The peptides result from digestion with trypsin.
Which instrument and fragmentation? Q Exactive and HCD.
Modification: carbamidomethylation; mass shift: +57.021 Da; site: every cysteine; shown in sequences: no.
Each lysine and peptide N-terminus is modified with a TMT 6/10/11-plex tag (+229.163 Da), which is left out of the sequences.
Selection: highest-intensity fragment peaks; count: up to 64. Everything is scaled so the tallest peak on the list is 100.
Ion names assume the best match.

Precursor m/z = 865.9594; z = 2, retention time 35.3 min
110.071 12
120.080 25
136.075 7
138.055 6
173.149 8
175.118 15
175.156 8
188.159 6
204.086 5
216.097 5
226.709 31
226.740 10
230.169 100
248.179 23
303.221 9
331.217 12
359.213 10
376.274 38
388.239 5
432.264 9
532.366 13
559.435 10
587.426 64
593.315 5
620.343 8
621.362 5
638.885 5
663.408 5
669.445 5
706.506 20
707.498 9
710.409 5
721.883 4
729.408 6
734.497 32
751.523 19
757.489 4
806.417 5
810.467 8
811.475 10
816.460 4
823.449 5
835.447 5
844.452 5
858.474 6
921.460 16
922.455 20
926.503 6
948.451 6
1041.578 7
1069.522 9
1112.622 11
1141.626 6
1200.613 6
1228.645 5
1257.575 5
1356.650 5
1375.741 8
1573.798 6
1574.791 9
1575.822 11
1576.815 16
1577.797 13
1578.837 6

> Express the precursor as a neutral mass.
Evaluating 2 × (m/z − 1.00728) gives 1729.904 Da.

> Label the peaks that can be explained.
376.274: y(1)+ | 532.366: y(3)+ | 663.408: y(4)+ | 810.467: y(5)+ | 331.217: b(1)+ | 432.264: b(2)+ | 620.343: b(4)+ | 806.417: b(5)+ | 921.460: b(6)+ | 303.221: a(1)+ | 120.080: imm(F) | 230.169: intact tag

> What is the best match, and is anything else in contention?
TTTSWDFMGVK
Confidence: very high

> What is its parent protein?
Subtilisin-like protease SBT4.12 (SBT4.12, Q8L7D2), residues 111 to 121 (other genes whose proteins hold it: 4).

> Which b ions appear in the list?
b1, b2, b4, b5 and b6.

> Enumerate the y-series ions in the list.
y1, y3, y4 and y5.

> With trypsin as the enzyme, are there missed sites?
Count: 0.